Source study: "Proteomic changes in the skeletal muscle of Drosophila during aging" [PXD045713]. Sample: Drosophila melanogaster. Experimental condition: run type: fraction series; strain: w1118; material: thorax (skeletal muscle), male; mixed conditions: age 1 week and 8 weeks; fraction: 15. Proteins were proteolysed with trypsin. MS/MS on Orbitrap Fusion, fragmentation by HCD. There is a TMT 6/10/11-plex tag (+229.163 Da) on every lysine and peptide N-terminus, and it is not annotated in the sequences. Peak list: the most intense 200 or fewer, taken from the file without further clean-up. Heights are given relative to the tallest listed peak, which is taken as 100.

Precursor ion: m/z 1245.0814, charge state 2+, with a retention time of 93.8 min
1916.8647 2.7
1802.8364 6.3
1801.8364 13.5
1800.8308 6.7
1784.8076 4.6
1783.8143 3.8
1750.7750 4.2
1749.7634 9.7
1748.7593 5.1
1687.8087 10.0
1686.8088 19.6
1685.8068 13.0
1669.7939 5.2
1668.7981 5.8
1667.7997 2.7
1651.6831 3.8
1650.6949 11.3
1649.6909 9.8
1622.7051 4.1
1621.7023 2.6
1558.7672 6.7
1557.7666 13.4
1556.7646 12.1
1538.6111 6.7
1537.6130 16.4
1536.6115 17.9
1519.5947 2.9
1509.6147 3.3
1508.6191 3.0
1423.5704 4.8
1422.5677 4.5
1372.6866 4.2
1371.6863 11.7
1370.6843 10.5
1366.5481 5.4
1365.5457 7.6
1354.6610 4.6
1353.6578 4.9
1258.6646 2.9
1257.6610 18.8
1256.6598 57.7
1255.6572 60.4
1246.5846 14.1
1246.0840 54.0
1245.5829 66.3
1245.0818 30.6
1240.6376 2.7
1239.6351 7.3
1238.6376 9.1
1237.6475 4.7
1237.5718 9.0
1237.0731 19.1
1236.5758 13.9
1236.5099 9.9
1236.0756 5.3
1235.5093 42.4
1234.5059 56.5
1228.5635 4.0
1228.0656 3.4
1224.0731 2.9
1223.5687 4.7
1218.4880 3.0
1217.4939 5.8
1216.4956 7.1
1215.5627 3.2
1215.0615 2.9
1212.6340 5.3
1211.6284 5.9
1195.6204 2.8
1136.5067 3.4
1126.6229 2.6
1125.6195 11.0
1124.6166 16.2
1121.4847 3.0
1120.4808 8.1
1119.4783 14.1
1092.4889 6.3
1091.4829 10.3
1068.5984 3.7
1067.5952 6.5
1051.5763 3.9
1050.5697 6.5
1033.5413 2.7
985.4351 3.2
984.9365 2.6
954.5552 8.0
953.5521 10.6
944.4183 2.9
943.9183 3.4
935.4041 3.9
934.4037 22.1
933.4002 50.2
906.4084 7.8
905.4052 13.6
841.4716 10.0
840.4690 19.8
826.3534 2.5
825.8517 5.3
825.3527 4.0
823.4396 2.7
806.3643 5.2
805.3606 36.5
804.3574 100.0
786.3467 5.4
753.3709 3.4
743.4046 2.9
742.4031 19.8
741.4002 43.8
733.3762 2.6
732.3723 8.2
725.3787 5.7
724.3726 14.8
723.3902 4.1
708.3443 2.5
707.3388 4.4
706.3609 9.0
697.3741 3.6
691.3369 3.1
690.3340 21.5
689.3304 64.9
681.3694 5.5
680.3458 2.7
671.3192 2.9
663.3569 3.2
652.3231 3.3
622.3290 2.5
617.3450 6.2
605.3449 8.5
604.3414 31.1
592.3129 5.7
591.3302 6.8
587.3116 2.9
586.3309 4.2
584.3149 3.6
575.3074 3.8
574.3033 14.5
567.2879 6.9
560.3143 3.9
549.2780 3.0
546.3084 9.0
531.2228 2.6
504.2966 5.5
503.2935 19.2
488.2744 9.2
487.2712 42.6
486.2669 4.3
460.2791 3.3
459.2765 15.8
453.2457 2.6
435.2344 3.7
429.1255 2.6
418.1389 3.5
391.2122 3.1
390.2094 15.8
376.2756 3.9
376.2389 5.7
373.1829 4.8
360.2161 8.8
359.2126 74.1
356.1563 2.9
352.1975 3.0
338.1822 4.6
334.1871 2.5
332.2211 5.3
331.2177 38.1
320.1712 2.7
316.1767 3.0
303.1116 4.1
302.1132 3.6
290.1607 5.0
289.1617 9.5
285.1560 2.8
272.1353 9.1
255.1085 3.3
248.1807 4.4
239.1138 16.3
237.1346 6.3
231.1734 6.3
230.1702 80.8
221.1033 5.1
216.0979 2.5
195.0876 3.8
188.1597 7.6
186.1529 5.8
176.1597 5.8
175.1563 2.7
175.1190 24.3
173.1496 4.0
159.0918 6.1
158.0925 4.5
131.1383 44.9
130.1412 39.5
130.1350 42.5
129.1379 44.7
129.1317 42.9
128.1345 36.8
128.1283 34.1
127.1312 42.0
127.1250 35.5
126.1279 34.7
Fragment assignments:
175.1190	y1 +R
289.1617	y2 +N
390.2094	y3 +T
503.2935	y4 +L
604.3414	y5 +T
741.4002	y6 +H
840.4690	y7 +V
953.5521	y8 +L
1067.5952	y9 +N
1124.6166	y10 +G
1255.6572	y11 +M
1370.6843	y12 +D
1556.7646	y13 +W
1685.8068	y14 +E
1800.8308	y15 +D
359.2126	b1 +E
487.2712	b2 +Q
574.3033	b3 +S
689.3304	b4 +D
804.3574	b5 +D
933.4002	b6 +E
1119.4783	b7 +W
1234.5059	b8 +D
1365.5457	b9 +M
1422.5677	b10 +G
1536.6115	b11 +N
1649.6909	b12 +L
1748.7593	b13 +V
158.0925	y1-NH3
272.1353	y2-NH3
373.1829	y3-NH3
486.2669	y4-NH3
586.3309	y5-H2O
587.3116	y5-NH3
723.3902	y6-H2O
724.3726	y6-NH3
823.4396	y7-NH3
1050.5697	y9-NH3
1237.6475	y11-H2O
1238.6376	y11-NH3
1353.6578	y12-NH3
1667.7997	y14-H2O
1783.8143	y15-NH3
671.3192	b4-H2O
786.3467	b5-H2O
1216.4956	b8-H2O
1519.5947	b11-NH3
984.9365	b15-H2O++
331.2177	a1
459.2765	a2
546.3084	a3
905.4052	a6
1091.4829	a7
1508.6191	a11
1621.7023	a12
1236.0756	p-H2O++
1236.5758	p-NH3++
1245.0818	p++
216.0979	internal QS
221.1033	internal HT-H2O
237.1346	internal VH
239.1138	internal HT
285.1560	internal GNL
302.1132	internal WD
303.1116	internal MGN
320.1712	internal VHT-H2O
334.1871	internal HTL-H2O
338.1822	internal VHT
352.1975	internal HTL
418.1389	internal DMGN
453.2457	internal HTLT
159.0918	immonium W
230.1702	whole tag
126.1279	reporter
127.1250	reporter
127.1312	reporter
128.1283	reporter
128.1345	reporter
129.1317	reporter
129.1379	reporter
130.1350	reporter
130.1412	reporter
131.1383	reporter
231.1734	whole tag 13C
332.2211	a1 13C
360.2161	b1 13C
391.2122	y3 13C
460.2791	a2 13C
488.2744	b2 13C
504.2966	y4 13C
575.3074	b3 13C
605.3449	y5 13C
690.3340	b4 13C
691.3369	b4 13C2
725.3787	y6-NH3 13C
742.4031	y6 13C
743.4046	y6 13C2
805.3606	b5 13C
806.3643	b5 13C2
841.4716	y7 13C
906.4084	a6 13C
934.4037	b6 13C
935.4041	b6 13C2
954.5552	y8 13C
985.4351	b15-H2O++ 13C
1051.5763	y9-NH3 13C
1068.5984	y9 13C
1092.4889	a7 13C
1120.4808	b7 13C
1121.4847	b7 13C2
1125.6195	y10 13C
1126.6229	y10 13C2
1217.4939	b8-H2O 13C
1218.4880	b8-H2O 13C2
1235.5093	b8 13C
1236.5099	b8 13C2
1237.0731	p-NH3++ 13C
1237.5718	p-NH3++ 13C2
1239.6351	y11-NH3 13C
1240.6376	y11-NH3 13C2
1245.5829	p++ 13C
1246.0840	p++ 13C2
1246.5846	p++ 13C3
1256.6598	y11 13C
1257.6610	y11 13C2
1258.6646	y11 13C3
1354.6610	y12-NH3 13C
1366.5481	b9 13C
1371.6863	y12 13C
1372.6866	y12 13C2
1423.5704	b10 13C
1509.6147	a11 13C
1537.6130	b11 13C
1538.6111	b11 13C2
1557.7666	y13 13C
1558.7672	y13 13C2
1622.7051	a12 13C
1650.6949	b12 13C
1686.8088	y14 13C
1687.8087	y14 13C2
1749.7634	b13 13C
1750.7750	b13 13C2
1784.8076	y15-NH3 13C
1801.8364	y15 13C
1802.8364	y15 13C2
Matches:
1) EQSDDEWDMGNLVHTLTNR: very strong
Mods: only the fixed ones | Molecular formula: C101[13C]4H162N29[15N]O38S | Calculated monoisotopic mass: 2488.1492 Da | Precursor mass error: -0.4 ppm | Bond coverage: 18 of 18 | Measured neutral mass: 2488.148 Da | Order taken from the database: none